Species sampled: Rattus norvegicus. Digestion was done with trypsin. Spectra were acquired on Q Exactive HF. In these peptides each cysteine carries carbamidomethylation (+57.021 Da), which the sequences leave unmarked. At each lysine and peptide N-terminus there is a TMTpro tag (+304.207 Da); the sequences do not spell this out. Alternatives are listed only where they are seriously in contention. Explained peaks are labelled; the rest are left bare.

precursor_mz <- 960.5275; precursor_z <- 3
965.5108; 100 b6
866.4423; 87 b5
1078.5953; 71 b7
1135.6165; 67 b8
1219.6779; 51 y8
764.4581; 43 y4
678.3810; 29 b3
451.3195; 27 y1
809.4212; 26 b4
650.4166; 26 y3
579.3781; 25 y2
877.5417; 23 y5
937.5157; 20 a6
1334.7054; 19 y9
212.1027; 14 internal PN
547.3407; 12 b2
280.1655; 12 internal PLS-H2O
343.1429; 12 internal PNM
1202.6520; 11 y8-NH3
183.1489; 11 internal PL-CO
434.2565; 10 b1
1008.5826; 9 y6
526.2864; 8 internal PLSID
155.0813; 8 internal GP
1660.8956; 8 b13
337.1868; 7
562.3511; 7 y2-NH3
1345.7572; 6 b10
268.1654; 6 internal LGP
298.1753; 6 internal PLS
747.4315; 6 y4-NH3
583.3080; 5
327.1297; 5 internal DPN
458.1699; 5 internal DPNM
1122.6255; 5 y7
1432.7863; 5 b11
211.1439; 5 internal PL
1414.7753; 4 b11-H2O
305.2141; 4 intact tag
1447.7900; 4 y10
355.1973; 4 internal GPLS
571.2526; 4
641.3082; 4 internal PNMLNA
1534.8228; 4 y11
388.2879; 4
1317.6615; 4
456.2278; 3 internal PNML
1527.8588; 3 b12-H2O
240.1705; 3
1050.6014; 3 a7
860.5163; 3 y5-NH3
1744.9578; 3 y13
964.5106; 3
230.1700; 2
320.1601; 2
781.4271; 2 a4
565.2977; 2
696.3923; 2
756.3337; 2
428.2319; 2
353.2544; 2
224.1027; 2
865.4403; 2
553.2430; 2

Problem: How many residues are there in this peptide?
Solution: A total of 21 residues.

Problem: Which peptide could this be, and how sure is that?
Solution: ELMMGVLGPLSIDPNMLNAQK - confident, 99%

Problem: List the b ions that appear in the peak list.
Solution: b1, b2, b3, b4, b5, b6, b7, b8, b10, b11 and b13.

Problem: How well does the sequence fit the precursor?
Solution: Calc. m/z 960.5278, error -0.3 ppm.

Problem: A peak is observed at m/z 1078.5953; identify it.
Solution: Peak at m/z 1078.5953, assigned b7: the first 7 residues (ELMMGVL), charge 1+.